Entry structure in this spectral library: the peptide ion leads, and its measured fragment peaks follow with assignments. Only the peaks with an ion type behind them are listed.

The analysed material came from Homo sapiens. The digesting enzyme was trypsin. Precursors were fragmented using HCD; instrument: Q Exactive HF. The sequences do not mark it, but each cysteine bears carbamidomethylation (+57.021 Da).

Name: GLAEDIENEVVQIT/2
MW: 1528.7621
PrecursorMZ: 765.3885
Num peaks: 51
101.071 61 imm(Q)
102.055 21 y1-H2O
120.066 74 y1
143.118 65 a2
171.113 75 b2
171.149 13 VV-CO internal
173.092 26 AE-CO internal
199.144 9 VV internal
201.087 38 AE internal
201.124 14 DI-CO internal
214.155 41 a3
215.140 21 y2-H2O
224.140 21 b3-H2O
226.082 11 EN-H2O internal
228.134 100 VQ internal
229.119 12 DI internal
233.150 81 y2
242.150 57 b3
243.134 13 IE internal
244.093 33 EN internal
245.077 6 ED internal
316.114 30 AED internal
327.203 20 VVQ internal
341.219 8 VQI internal
343.162 35 NEV internal
343.197 53 y3-H2O
344.181 5 y3-NH3
355.125 15 ENE-H2O internal
357.177 9 IEN internal
358.160 11 EDI internal
361.207 15 y3
371.192 23 b4
373.135 22 ENE internal
429.199 10 LAED internal
442.231 13 NEVV internal
468.208 30 b5-H2O
472.203 27 DIEN internal
486.220 43 b5
571.312 7 a6
581.293 12 b6-H2O
599.304 27 b6
728.345 16 b7
825.364 10 b8-NH3
842.393 4 b8
953.418 11 b9-H2O
954.406 29 b9-NH3
971.432 59 b9
1052.492 10 b10-H2O
1053.475 22 b10-NH3
1070.502 42 b10
1169.571 9 b11
Probability: 99%

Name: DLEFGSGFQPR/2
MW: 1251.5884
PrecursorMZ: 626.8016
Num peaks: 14
101.072 7 imm(Q)
102.056 6 imm(E)
120.081 69 imm(F)
175.119 11 y1
201.124 100 a2
229.118 40 b2
255.145 6 y2-NH3
272.172 10 y2
358.160 7 b3
604.321 8 y5
691.356 7 y6
748.373 44 y7
895.443 34 y8
1024.479 7 y9
Probability: 99%

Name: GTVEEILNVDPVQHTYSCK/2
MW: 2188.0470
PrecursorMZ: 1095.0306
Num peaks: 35
110.071 9 imm(H)
129.103 6 y1-H2O
228.134 5 LN internal
229.118 8 VE internal
240.134 34 b3-H2O
241.082 5 EE-H2O internal
258.145 5 b3
259.093 23 EE internal
307.143 10 y2
358.161 18 VEE internal
359.192 5 a4
369.177 16 b4-H2O
372.175 9 EEI internal
387.187 8 b4
394.175 35 y3
462.246 5 PVQH internal
471.247 5 VEEI internal
498.219 29 b5-H2O
516.230 33 b5
557.239 21 y4
601.319 9 a6
611.304 31 b6-H2O
629.314 23 b6
658.287 20 y5
795.346 31 y6
923.405 9 y7
955.502 6 b9
1101.509 6 y9-H2O
1119.525 100 y9
1216.544 6 y10-H2O
1234.548 47 y10
1333.613 17 y11
1430.650 5 y12-NH3
1447.657 27 y12
1560.751 30 y13
Probability: 99%

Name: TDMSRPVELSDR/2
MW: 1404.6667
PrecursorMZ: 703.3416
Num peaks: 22
104.053 12 imm(M)
112.087 10 imm(R-NH3)
157.109 3 y1-H2O
158.093 9 y1-NH3
175.119 81 y1
217.082 13 b2
273.120 6 y2-NH3
290.147 2 y2
348.124 2 b3
360.153 6 y3-NH3
375.181 3 MSR internal
408.218 2 y7²⁺
477.756 2 y8-NH3²⁺
490.262 15 y4
586.300 5 y10-H2O²⁺
591.257 12 b5
595.304 100 y10²⁺
815.427 40 y7
916.421 13 b8
1041.534 7 y9-NH3
1172.577 2 y10-NH3
1231.565 22 b11
Probability: 99%

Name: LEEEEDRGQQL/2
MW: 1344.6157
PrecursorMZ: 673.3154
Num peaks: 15
102.055 5 imm(E)
215.139 100 a2
242.150 8 y2-H2O
243.134 76 b2
260.160 5 y2
601.341 6 y5
698.349 6 y6-H2O
716.369 10 y6
828.389 6 y7-NH3
845.417 9 y7
974.456 22 y8
1085.480 7 y9-H2O
1086.471 23 b9
1103.494 47 y9
1232.524 7 y10
Probability: 99%

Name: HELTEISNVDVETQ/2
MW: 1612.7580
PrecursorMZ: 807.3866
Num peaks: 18
101.071 11 imm(Q)
102.055 11 imm(E)
110.072 19 imm(H)
130.050 51 y1-NH3
147.077 100 y1
230.114 12 y2-H2O
231.098 10 y2-NH3
248.124 81 y2
267.109 18 b2
359.157 9 y3-H2O
362.185 14 b3-H2O
380.194 10 b3
416.179 9 SNVD internal
592.276 9 b5-H2O
610.286 42 b5
723.366 19 b6
1023.510 14 b9
1138.540 18 b10
Probability: 99%